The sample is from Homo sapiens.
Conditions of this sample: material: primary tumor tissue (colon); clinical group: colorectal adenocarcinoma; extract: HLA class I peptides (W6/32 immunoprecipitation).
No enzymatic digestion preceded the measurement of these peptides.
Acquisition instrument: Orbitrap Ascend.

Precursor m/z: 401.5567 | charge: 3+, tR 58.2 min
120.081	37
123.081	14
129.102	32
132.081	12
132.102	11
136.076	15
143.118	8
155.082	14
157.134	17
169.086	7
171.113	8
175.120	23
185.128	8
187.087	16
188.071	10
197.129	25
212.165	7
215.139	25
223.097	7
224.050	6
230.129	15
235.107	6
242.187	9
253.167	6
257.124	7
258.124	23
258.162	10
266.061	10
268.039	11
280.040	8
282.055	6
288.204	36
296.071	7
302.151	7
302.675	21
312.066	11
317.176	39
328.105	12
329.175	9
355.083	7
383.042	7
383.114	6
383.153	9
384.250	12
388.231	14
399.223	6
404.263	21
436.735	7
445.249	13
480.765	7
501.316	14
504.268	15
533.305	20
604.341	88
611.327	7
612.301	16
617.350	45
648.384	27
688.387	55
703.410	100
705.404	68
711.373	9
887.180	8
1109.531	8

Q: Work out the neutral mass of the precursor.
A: It is 1201.648 Da, since (m/z − 1.00728) × 3 gives that value.

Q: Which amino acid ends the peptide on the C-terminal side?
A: R = arginine.

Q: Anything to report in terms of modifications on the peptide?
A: Negative.

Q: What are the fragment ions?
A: 175.12 = y1, 404.26 = y3, 533.31 = y4, 604.34 = y5, 302.68 = y5++, 703.41 = y6, 445.25 = y7++, 480.77 = y8++, 436.74 = y7-NH3++, 215.14 = a2

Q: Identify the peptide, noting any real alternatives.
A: ELAWVAETKR 0.99